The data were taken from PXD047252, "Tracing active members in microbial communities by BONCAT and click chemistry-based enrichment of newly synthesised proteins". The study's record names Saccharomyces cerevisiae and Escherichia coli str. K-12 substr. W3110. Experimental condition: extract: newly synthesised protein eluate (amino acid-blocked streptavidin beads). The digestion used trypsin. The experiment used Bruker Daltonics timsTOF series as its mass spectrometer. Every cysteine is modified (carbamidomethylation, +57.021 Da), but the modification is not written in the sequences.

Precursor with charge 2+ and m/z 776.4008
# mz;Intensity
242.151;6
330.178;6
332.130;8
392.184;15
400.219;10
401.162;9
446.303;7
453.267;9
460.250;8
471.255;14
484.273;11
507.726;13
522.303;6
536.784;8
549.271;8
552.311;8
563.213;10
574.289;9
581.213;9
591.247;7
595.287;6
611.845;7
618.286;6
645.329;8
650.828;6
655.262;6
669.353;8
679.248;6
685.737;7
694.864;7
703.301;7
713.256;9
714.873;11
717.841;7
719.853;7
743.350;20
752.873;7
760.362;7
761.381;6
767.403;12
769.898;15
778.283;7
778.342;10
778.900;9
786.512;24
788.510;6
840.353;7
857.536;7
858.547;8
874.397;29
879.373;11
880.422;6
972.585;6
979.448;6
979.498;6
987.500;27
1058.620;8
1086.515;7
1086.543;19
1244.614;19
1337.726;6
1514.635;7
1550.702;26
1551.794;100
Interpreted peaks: 857.536: y8; 1058.620: y10; 581.213: b5; 879.373: b8; 1551.794: precursor
Proposed sequence: SQDYSNAIVEAVKK - 0.80
Measured neutral mass: 1550.787 Da